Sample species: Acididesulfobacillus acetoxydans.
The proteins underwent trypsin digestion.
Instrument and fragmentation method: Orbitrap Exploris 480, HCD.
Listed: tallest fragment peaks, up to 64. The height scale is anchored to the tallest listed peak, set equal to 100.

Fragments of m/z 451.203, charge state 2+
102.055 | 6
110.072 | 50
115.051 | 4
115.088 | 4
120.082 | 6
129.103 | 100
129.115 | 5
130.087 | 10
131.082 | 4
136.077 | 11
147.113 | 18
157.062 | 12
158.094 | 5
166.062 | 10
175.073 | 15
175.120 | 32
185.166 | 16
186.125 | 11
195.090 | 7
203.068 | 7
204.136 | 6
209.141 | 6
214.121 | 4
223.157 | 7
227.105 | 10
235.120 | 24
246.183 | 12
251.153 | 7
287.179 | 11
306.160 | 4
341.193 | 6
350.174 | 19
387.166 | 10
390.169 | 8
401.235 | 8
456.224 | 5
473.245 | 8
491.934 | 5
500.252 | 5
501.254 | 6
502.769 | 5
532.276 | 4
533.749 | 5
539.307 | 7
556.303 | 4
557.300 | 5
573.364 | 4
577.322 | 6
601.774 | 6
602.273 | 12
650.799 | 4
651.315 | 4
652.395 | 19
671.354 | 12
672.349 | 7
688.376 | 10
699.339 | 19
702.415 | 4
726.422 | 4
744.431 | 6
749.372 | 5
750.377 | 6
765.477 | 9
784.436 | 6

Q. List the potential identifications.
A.
#1 SDPEYYK (confidence 95%)

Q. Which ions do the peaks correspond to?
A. 147.113 is y1; 473.245 is y3; 699.339 is y5; 350.174 is y5 2+; 203.068 is b2; 129.103 is y1-H2O; 130.087 is y1-NH3; 456.224 is y3-NH3; 175.073 is a2; 102.055 is imm E; 136.077 is imm Y

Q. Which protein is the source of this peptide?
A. Antitoxin (DEACI_1624, A0A8S0WXH5), residues 56 to 62.

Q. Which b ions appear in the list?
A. b2.

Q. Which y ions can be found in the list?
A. y1, y3 and y5.

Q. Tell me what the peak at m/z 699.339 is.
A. m/z 699.339 is labelled y5, which refers to the last 5 residues (PEYYK), charge 1+.